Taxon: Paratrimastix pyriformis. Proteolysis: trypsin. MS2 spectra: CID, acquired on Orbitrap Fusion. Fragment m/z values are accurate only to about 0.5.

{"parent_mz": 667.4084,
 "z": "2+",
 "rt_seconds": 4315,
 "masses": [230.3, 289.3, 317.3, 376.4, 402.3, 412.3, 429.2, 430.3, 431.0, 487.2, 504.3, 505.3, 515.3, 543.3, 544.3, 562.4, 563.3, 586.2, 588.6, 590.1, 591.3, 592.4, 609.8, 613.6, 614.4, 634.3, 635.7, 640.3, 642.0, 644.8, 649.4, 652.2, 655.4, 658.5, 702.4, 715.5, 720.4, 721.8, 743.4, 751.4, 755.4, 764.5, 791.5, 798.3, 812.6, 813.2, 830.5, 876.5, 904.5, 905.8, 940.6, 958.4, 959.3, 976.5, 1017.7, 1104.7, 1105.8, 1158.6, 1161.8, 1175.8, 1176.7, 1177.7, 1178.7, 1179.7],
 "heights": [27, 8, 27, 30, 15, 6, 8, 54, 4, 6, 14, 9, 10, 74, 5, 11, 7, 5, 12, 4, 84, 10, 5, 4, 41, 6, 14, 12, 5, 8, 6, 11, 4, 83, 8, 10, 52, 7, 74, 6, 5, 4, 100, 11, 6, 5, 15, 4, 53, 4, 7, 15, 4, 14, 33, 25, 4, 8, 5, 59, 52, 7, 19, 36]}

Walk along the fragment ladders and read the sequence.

The precursor at m/z 667.4084 with charge 2+ has a neutral mass of 1332.802 Da.

Starting from water plus a proton (19.018), the y series reads from the C-terminus:
y1 376.4: +357.4 = K(+229.16)
y2 504.3: +127.9 = Q
y3 591.3: +87.0 = S
y4 720.4: +129.1 = E
y5 791.5: +71.1 = A
y6 904.5: +113.0 = L/I
y7 1017.7: +113.2 = L/I
Intact peptide (MH+) less the final y ion: 316.1 = S with the terminal +229.16

b fragments, read from the N-terminus, starting with one proton (1.007):
b1 317.3: +316.3 = S with the terminal +229.16
b2 430.3: +113.0 = L/I
b3 543.3: +113.0 = L/I
b4 614.4: +71.1 = A
b5 743.4: +129.0 = E
b6 830.5: +87.1 = S
b7 958.4: +127.9 = Q
Interval from the last b ion to the full peptide (MH+ less H2O): 357.4 = K(+229.16)

Match = (tmt)-SLLAESQK(tmt), mass (calc.) = 1332.802 Da. Note that the steps do not separate L from I.

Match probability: 0.99
Assigned peaks:
289.3 → a1
317.3 → b1
376.4 → y1
402.3 → a2
412.3 → b2-H2O
430.3 → b2
487.2 → y2-NH3
504.3 → y2
515.3 → a3
543.3 → b3
544.3 → b3 13C
591.3 → y3
592.4 → y3 13C
614.4 → b4
658.5 → p-H2O^2
702.4 → y4-H2O
715.5 → a5
720.4 → y4
743.4 → b5
791.5 → y5
812.6 → b6-H2O
830.5 → b6
904.5 → y6
940.6 → b7-H2O
958.4 → b7
959.3 → b7 13C
1017.7 → y7